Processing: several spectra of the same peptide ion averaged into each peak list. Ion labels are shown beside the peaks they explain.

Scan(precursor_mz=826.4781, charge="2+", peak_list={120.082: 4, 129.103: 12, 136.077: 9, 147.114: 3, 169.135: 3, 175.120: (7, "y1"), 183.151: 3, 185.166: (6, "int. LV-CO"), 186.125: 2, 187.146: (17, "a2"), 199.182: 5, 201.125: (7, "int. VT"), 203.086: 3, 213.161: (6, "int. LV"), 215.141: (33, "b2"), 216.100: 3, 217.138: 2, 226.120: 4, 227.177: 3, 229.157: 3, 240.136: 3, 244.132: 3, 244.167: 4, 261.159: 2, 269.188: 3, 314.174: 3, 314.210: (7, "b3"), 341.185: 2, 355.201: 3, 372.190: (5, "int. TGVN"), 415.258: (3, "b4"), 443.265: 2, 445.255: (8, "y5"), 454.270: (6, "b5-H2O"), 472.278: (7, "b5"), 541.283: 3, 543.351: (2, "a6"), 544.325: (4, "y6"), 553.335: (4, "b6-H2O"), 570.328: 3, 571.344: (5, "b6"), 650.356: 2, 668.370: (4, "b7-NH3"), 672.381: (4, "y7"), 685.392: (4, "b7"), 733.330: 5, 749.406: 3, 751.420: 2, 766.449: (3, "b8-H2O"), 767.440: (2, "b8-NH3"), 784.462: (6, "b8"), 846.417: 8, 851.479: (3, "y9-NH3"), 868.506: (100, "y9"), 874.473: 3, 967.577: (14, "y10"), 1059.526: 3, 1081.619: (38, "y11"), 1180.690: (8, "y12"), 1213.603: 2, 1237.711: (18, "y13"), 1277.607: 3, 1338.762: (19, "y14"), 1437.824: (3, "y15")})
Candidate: TLVTGVNVPVQVGGGVR
Probability correct: 99%
Molecular formula: C72H126N22O22; Matched intensity: 74%; Order taken from the database: T1-L2, P9-V10, G13-V16

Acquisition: Organism(s): Escherichia coli. Note that fragmentation was by HCD.